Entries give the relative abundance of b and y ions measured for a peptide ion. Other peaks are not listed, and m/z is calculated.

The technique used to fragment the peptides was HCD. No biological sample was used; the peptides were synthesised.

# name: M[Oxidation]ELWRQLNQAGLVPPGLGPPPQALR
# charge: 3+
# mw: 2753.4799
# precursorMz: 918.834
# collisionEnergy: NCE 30
idx	Peak m/z	Rel. Int.	Annotation
1	175.119	0.020	y1
2	277.085	0.020	b2
3	389.732	0.020	y7++
4	390.169	0.020	b3
5	544.271	0.010	b8++
6	551.822	0.060	y11++
7	600.348	1.000	y12++
8	608.301	0.060	b9++
9	643.819	0.050	b10++
10	672.330	0.180	b11++
11	681.404	0.010	y6
12	728.872	0.040	b12++
13	778.457	0.070	y7
14	835.478	0.070	y8
15	860.408	0.010	b6
16	973.492	0.030	b7
17	1005.584	0.030	y10
18	1087.535	0.020	b8
19	1102.637	0.070	y11
20	1199.690	0.430	y12
21	1215.594	0.010	b9
22	1343.652	0.020	b11
23	1456.737	0.020	b12
24	1555.805	0.100	b13
END

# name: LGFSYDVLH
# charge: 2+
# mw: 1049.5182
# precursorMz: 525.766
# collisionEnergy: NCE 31
idx	Peak m/z	Rel. Int.	Annotation
1	156.077	0.630	y1
2	171.113	0.370	b2
3	269.161	0.420	y2
4	318.181	0.100	b3
5	323.663	0.030	y5++
6	367.179	0.020	y6++
7	368.229	0.150	y3
8	405.213	0.050	b4
9	440.714	0.200	y7++
10	483.256	0.280	y4
11	646.320	0.590	y5
12	683.304	0.030	b6
13	733.352	1.000	y6
14	782.372	0.070	b7
15	880.420	0.370	y7
16	937.441	0.900	y8
END

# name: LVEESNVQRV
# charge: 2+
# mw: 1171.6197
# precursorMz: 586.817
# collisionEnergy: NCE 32
idx	Peak m/z	Rel. Int.	Annotation
1	213.160	0.240	b2
2	274.187	0.060	y2
3	342.202	0.040	b3
4	402.246	0.110	y3
5	501.314	0.070	y4
6	530.275	0.010	y9++
7	615.357	0.090	y5
8	702.389	0.310	y6
9	831.432	0.320	y7
10	960.474	1.000	y8
11	1059.543	0.090	y9
END

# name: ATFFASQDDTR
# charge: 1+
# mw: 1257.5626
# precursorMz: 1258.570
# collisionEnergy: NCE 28
idx	Peak m/z	Rel. Int.	Annotation
1	175.119	0.100	y1
2	276.167	1.000	y2
3	320.160	0.020	b3
4	391.194	0.220	y3
5	467.229	0.020	b4
6	506.221	0.030	y4
7	538.266	0.020	b5
8	634.279	0.010	y5
9	721.311	0.040	y6
10	792.348	0.010	y7
11	868.384	0.010	b8
12	939.417	0.030	y8
13	1084.458	0.020	b10
END

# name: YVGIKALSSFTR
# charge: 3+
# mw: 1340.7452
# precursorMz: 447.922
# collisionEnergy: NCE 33
idx	Peak m/z	Rel. Int.	Annotation
1	175.119	0.167	y1
2	263.139	0.167	b2
3	276.167	0.119	y2
4	320.160	0.048	b3
5	423.235	0.190	y3
6	455.261	0.619	y8++
7	510.267	0.286	y4
8	540.314	0.262	y10++
9	589.848	0.167	y11++
10	597.299	0.595	y5
11	632.377	0.024	b6
12	710.383	0.595	y6
13	781.420	1.000	y7
14	909.515	0.262	y8
END